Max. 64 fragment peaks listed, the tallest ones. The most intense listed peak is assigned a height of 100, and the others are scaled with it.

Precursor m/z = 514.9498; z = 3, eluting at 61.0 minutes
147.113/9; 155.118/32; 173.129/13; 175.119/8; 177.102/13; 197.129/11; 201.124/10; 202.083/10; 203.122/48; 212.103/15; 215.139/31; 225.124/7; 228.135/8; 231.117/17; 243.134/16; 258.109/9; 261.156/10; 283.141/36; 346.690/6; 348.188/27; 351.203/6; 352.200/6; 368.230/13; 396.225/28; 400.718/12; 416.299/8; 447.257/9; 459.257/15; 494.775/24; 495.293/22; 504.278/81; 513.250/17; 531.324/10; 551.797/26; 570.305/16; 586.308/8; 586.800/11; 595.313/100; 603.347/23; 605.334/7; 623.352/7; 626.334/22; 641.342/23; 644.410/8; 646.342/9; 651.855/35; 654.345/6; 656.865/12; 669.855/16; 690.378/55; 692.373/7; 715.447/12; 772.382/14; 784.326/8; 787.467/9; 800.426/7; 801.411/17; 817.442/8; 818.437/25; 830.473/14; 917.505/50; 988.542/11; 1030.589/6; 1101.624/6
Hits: {"VMPNAIVQSVGVSGGK": "almost certain"}
Modified residues: none
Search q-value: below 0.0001
Residues the ladder does not order: V1-M2, P3-N4
Peak labels: y1 at 147.113; int SGG at 202.083; a2 at 203.122; int PN at 212.103; int VQ at 228.135; b2 at 231.117; y3 at 261.156; int PNA at 283.141; y4 at 348.188; int PNAI at 396.225; y9-H2O++ at 400.718; y5 at 447.257; y10++ at 459.257; int PNAIV at 495.293; y6 at 504.278; b5 at 513.250; y7 at 603.347; int PNAIVQ at 623.352; b6 at 626.334; y14++ at 656.865; y8 at 690.378; y9-H2O at 800.426; y9-NH3 at 801.411; y9 at 818.437; y10 at 917.505; y11 at 1030.589; y12 at 1101.624

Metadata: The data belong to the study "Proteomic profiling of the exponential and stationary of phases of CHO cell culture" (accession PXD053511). The sample material stems from Cricetulus griseus. Conditions of this sample: strain: CHO-K1GS (non-antibody producing); material: cell pellet; medium: CD FortiCHO with 4 mM L-glutamine; treatment: cycloheximide before harvest; dose: 100 µg/ml for 5 min; time: 96 h (exponential phase). Proteolysis: trypsin. Data were collected with HCD fragmentation on Orbitrap Eclipse.